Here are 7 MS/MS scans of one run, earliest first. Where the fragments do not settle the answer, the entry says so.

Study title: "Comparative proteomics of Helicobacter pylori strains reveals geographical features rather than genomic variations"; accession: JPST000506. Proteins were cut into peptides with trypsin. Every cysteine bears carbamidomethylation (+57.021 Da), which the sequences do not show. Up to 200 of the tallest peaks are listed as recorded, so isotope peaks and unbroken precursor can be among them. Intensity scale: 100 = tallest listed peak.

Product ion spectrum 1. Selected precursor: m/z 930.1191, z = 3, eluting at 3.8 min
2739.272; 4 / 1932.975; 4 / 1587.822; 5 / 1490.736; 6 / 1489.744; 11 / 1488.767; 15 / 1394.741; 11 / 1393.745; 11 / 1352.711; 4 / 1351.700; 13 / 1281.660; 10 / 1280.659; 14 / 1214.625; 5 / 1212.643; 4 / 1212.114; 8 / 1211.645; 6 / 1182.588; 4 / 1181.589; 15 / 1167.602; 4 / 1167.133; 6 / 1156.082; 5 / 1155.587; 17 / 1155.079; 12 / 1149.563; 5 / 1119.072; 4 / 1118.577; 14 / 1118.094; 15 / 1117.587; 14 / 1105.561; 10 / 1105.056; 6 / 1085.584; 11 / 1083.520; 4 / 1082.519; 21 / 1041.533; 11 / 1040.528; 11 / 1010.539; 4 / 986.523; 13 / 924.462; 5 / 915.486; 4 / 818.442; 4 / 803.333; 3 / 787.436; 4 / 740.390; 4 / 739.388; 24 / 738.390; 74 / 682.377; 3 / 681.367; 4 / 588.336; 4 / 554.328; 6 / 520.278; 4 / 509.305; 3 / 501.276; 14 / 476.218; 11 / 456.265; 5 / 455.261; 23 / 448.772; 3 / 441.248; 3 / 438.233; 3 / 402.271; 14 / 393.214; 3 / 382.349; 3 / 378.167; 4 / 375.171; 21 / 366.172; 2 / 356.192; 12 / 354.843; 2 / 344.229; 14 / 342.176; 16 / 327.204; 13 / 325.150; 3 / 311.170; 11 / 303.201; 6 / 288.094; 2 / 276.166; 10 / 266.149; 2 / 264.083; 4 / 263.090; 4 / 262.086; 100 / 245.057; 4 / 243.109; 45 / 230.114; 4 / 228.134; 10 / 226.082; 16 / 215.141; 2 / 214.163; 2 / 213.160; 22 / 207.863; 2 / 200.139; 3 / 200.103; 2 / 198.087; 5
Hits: not identified
Several fragments fit a peptide of similar m/z: VLNQVGLETFVVHHEVAQAQGEVGVK (3+, m/z 929.83): 213.160 b2, 303.201 y3, 327.204 b3, 402.271 y4, 455.261 b4, 554.328 b5, 588.336 y6, 787.436 y8, 915.486 y9, 986.523 y10, 1085.584 y11, 1214.625 y12, 1351.700 y13, 1488.767 y14, 1587.822 y15

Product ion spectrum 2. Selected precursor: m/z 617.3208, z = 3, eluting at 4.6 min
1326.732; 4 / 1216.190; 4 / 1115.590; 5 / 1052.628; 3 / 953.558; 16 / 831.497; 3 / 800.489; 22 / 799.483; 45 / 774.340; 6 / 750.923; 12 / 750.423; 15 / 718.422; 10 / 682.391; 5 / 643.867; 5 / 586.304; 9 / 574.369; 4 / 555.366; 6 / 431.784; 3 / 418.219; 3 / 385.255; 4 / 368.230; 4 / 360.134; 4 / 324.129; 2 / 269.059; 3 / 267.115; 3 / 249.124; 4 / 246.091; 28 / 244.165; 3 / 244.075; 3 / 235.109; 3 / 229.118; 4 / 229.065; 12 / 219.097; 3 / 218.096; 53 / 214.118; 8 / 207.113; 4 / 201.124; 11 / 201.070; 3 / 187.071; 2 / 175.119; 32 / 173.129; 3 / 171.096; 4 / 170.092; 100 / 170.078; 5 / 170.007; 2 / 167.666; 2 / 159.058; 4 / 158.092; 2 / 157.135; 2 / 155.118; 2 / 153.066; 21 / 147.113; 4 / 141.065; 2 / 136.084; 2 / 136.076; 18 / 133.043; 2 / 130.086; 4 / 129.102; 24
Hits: no confident match

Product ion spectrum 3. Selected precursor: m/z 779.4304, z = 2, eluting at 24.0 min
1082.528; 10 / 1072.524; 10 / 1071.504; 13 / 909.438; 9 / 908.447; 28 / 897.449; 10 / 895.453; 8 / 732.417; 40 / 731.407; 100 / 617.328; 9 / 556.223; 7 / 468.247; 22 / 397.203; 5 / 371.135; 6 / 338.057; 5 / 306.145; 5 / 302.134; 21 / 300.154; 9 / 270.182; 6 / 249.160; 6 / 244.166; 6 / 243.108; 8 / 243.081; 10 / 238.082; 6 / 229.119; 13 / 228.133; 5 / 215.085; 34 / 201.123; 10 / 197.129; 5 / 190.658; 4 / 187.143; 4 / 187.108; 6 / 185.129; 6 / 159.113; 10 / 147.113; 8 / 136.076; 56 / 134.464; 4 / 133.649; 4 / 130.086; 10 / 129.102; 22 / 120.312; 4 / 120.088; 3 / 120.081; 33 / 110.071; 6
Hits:
  SVDLAIIDPPYNLK 0.80
Peak assignments: 731.407 y6, 136.076 imm. Y, 732.417 y6 13C, 129.102 y1-H2O, 468.247 b5-H2O, 302.134 b3, 229.119 internal DL, 201.123 internal DL-CO, 159.113 a2, 130.086 y1-NH3, 300.154 internal DLA, 617.328 y5-NH3, 147.113 y1, 187.108 b2, 185.129 internal LA, 397.203 b4-H2O, 228.133 internal NL

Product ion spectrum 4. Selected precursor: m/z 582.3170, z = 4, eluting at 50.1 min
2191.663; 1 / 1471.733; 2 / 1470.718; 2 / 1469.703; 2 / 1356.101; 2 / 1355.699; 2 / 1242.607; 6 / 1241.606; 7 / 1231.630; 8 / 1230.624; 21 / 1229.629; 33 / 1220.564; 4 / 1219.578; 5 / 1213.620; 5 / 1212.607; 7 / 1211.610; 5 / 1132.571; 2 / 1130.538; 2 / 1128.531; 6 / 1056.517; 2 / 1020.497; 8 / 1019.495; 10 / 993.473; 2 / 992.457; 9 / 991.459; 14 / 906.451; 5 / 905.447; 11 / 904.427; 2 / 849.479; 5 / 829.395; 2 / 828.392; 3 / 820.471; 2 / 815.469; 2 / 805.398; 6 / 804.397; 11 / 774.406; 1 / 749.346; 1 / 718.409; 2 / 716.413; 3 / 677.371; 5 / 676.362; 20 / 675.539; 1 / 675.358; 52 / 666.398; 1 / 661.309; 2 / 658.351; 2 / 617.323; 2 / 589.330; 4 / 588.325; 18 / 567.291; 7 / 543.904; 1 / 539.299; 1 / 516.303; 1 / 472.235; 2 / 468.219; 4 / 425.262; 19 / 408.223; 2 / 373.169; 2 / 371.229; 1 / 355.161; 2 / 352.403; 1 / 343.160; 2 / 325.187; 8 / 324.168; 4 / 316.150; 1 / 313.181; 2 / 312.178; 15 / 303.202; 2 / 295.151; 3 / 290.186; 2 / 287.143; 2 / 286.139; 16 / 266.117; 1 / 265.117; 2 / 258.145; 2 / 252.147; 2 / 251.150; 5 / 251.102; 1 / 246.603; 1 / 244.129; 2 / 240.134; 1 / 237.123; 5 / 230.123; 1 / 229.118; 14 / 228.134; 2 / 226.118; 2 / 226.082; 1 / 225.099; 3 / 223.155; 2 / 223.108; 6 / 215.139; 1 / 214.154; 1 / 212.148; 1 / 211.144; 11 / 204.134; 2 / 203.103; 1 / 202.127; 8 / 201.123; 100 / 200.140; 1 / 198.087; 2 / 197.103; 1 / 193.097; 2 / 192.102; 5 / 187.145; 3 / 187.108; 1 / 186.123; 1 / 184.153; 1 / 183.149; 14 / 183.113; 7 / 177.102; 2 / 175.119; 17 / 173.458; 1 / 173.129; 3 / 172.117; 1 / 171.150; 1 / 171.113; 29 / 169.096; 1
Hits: not identified

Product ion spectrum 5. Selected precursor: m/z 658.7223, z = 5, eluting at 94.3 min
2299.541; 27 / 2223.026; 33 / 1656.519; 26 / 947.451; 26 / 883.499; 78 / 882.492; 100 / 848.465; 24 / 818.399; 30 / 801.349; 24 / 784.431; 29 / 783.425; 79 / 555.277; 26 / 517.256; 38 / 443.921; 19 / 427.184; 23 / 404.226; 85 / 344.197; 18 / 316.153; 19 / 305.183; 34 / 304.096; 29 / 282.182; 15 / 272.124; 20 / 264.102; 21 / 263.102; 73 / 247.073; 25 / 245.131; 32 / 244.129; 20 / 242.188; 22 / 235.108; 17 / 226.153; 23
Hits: unknown

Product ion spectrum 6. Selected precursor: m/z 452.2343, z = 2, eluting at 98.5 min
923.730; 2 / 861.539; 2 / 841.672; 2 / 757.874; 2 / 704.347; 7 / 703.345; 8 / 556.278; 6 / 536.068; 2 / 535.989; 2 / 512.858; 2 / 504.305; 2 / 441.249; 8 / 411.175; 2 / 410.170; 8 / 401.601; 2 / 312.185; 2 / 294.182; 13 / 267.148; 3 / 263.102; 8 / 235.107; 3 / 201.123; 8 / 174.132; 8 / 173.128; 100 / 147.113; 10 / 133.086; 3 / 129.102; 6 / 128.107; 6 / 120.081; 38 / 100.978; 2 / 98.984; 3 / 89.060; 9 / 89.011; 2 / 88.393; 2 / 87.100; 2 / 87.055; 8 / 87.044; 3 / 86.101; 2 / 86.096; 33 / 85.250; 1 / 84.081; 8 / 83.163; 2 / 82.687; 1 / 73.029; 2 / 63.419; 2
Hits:
  SLFDFFK 0.95
Modified residues: none; Elemental formula: C46H62N8O11; From protein: Cell division topological specificity factor (minE, O25099); Taxon: Helicobacter pylori
Peak assignments: 173.128 a2, 120.081 imm. F, 86.096 imm. L/I, 294.182 y2, 147.113 y1, 410.170 internal FDF, 703.345 y5, 263.102 internal FD, 201.123 b2, 174.132 a2 13C, 441.249 y3, 84.081 imm. K-NH3, 704.347 y5 13C, 129.102 y1-H2O, 556.278 y4, 235.107 internal FD-CO, 411.175 internal FDF 13C

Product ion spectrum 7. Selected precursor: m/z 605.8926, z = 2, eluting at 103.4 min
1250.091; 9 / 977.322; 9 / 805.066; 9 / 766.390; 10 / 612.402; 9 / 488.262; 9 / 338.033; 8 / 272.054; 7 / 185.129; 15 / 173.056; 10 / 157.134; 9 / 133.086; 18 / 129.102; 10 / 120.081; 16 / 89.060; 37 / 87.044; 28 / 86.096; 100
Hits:
  IALILAEILNK 0.60
Peak assignments: 86.096 imm. L/I, 185.129 b2, 129.102 y1-H2O, 157.134 a2